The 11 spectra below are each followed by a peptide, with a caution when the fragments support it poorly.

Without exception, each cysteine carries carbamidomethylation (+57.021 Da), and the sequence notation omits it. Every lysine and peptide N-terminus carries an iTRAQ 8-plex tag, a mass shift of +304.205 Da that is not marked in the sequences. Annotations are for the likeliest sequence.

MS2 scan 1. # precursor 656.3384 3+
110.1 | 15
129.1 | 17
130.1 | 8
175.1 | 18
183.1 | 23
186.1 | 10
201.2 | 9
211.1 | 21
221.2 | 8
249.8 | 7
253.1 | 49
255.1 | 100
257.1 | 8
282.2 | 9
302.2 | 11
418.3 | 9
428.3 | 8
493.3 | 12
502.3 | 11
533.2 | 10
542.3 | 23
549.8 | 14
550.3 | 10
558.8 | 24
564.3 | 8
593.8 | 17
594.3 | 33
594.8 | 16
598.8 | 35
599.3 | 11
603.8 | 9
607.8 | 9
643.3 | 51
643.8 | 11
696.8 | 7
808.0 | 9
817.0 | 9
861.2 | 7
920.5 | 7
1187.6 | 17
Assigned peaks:
302.2 y3
643.3 y9(2+)
418.3 b1
502.3 y7-98(2+)
1187.6 y9-98
594.3 y9-98(2+) or y8(2+)
Candidate: P(+15.99)PS(+79.97)PSTVKS(+79.97)ALV [possible, 40%]; alternatively P(+15.99)PS(+79.97)PS(+79.97)TVKSALV [unlikely, 25%]; alternatively P(+15.99)PS(+79.97)PST(+79.97)VKSALV [unlikely, 20%]
The doubt is over which residue is modified.
Precursor neutral mass: 1965.993 Da

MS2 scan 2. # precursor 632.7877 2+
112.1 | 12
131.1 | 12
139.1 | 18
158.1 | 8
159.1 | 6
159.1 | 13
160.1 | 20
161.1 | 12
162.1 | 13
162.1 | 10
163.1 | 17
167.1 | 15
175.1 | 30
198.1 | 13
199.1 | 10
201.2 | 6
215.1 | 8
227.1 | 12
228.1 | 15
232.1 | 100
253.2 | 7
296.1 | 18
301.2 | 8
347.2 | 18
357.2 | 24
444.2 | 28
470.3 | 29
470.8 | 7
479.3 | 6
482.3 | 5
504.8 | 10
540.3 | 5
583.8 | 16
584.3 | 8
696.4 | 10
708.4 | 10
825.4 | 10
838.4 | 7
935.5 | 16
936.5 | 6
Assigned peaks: -
Candidate: no confident match
Precursor neutral mass: 1263.561 Da

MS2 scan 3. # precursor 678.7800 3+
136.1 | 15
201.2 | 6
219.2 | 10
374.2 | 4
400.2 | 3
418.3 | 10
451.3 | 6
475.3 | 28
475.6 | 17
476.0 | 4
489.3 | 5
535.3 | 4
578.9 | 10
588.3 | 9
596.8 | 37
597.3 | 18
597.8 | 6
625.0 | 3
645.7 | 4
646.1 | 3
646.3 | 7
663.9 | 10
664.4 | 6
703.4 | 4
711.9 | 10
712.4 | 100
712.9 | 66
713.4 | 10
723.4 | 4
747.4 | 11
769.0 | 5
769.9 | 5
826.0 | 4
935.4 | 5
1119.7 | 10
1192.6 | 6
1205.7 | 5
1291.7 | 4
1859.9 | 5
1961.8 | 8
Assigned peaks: -
Candidate: no confident match
Precursor neutral mass: 2033.318 Da

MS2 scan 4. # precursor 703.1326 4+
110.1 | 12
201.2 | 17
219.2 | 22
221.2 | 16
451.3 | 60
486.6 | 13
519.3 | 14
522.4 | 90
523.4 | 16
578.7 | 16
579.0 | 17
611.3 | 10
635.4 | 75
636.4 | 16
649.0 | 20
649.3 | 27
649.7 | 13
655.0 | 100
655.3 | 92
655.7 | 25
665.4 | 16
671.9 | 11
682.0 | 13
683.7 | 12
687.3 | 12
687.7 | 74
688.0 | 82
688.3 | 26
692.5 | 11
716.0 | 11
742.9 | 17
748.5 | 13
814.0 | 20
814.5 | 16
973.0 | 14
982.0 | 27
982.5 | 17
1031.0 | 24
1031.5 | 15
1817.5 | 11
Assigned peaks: -
Candidate: no confident match
Precursor neutral mass: 2808.501 Da

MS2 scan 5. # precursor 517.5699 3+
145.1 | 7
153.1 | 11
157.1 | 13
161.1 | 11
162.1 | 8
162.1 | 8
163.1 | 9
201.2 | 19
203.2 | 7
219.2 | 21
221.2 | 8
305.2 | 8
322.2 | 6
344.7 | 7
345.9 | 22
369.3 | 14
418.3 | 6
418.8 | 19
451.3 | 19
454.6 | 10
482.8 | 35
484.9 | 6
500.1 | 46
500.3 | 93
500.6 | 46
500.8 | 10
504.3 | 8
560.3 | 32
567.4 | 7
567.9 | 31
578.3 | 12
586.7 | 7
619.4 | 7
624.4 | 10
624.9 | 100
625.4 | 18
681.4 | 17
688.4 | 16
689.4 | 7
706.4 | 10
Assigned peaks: -
Candidate: no reliable match
Precursor neutral mass: 1549.688 Da

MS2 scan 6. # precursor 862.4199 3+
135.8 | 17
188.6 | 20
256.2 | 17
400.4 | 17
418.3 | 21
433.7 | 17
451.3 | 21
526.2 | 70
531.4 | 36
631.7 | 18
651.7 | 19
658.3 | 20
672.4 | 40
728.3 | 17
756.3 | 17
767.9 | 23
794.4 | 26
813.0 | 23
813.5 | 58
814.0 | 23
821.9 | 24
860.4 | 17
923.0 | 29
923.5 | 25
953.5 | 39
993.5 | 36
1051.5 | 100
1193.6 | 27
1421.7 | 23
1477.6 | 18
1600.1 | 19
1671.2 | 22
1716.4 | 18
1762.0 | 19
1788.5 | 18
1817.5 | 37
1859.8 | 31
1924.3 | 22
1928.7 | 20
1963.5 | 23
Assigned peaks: -
Candidate: no peptide assigned
Precursor neutral mass: 2584.238 Da

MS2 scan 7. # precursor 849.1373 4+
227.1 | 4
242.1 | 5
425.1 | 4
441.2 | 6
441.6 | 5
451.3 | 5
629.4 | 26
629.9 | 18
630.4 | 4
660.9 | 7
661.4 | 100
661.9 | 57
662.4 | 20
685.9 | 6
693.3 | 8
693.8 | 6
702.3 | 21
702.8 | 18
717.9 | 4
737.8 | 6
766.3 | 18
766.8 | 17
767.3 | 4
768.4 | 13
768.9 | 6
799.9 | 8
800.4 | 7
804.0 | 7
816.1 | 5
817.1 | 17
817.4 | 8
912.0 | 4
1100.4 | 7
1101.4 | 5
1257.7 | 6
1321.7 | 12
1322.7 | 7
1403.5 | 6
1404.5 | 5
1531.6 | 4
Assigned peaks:
451.3 y1
441.2 y4(2+)
804.0 y10(2+)
912.0 y12(2+)
702.8 b5(2+)
1321.7 b15(2+)
1100.4 b12-98(2+)
Candidate: Y(+79.97)NKET(+79.97)S(+79.97)ESLAYYSQEDWK [unlikely, 30%]; alternatively Y(+79.97)NKET(+79.97)SES(+79.97)LAYYSQEDWK [unlikely, 25%]; alternatively Y(+79.97)NKETS(+79.97)ES(+79.97)LAYYSQEDWK [unlikely, 15%]
The doubt is over which residue is modified.
Precursor neutral mass: 3392.520 Da

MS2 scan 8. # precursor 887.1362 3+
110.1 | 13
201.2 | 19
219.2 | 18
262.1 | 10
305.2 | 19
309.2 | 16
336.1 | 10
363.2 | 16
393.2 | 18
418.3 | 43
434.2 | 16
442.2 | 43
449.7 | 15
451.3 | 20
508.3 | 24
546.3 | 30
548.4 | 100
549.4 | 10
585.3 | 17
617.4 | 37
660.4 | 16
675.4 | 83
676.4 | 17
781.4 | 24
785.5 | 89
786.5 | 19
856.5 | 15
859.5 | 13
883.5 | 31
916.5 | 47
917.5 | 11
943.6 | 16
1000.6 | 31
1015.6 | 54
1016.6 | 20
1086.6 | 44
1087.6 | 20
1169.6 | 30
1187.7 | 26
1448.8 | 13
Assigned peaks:
451.3 y1
508.3 y2
675.4 y3
1448.8 y10
781.4 y11(2+)
434.2 y1-17
883.5 y5-18
916.5 y6-98
1015.6 y7-98
1000.6 b5-98
110.1 immonium H
1016.6 y7-98 isotope
Candidate: YRRHT(+79.97)LPT(+79.97)GVLIIS(+79.97)GK [probable, 85%]
Mass error: +7.3 ppm
Precursor neutral mass: 2658.387 Da

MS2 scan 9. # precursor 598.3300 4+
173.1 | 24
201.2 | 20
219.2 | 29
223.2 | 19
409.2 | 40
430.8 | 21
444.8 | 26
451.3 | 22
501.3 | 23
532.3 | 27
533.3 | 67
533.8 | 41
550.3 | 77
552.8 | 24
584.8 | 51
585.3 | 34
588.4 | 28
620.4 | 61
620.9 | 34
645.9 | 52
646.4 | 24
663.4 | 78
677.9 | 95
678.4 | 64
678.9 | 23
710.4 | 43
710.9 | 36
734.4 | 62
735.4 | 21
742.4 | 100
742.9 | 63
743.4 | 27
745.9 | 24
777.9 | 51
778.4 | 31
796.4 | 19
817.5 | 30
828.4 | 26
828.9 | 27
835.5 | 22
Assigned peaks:
451.3 y1
550.3 y2
734.4 y4
835.5 y5
645.9 y9(2+)
710.4 y10(2+)
742.9 b10(2+)
778.4 b11(2+)
828.9 b12(2+)
817.5 y5-18
501.3 b2-18
532.3 y2-18 or y7(2+)
735.4 y4 isotope
Candidate: TLVS(+79.97)VSEP(+15.99)DRATSPVK [possible, 50%]; alternatively T(+79.97)LVSVSEP(+15.99)DRATSPVK [unlikely, 35%]; alternatively TLVSVS(+79.97)EP(+15.99)DRATSPVK [unlikely, 10%]
The doubt is over which residue is modified.
Precursor neutral mass: 2389.291 Da

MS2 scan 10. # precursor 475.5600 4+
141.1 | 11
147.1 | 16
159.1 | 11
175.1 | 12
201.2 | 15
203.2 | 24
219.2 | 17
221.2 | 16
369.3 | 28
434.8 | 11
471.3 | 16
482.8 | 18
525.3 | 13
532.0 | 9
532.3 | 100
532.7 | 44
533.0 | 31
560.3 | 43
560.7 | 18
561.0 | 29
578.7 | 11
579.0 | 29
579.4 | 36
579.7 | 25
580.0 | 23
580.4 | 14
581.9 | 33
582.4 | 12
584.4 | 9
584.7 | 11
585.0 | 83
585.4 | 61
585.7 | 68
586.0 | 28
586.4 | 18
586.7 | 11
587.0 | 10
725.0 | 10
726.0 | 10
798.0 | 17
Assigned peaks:
798.0 b6(2+)
532.3 b6(3+)
369.3 y4(2+) or b1(2+)
525.3 y7(2+) or b4(2+)
581.9 y8(2+) or b5(2+)
471.3 precursor-18(4+)
Candidate: KLVVNKATN [probable, 85%]
Mass error: +1.5 ppm
Precursor neutral mass: 1898.211 Da

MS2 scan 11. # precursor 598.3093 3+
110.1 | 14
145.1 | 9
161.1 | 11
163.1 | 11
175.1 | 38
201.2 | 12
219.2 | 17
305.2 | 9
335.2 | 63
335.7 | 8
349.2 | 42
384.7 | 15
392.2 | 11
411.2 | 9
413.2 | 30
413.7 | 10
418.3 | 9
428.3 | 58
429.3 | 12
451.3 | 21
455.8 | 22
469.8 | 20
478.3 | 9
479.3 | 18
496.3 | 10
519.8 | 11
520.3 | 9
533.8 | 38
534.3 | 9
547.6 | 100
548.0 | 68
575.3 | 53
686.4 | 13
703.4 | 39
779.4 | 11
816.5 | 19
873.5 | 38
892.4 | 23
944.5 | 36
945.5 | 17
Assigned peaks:
175.1 y1
533.8 y9(2+)
520.3 b7-18(2+)
Candidate: RS(+79.97)VTTAGP(+15.99)REYR [possible, 40%]; alternatively RSVTT(+79.97)AGP(+15.99)REYR [unlikely, 20%]; alternatively RSVT(+79.97)TAGP(+15.99)REYR [unlikely, 15%]; alternatively RSVTTAGP(+15.99)REY(+79.97)R [unlikely, 10%]
The doubt is over which residue is modified.
Precursor neutral mass: 1791.906 Da

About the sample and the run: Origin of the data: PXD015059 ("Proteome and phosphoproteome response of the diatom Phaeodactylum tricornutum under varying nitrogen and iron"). The biological material was derived from Phaeodactylum tricornutum. Trypsin digestion, iTRAQ 8-plex labelling, fractionation, IMAC phosphopeptide enrichment for phospho runs, LC-MS/MS on LTQ Orbitrap Velos or Velos Pro. The instrument used was LTQ Orbitrap Velos. Fragments were measured at unit resolution, so match them within 0.5 m/z.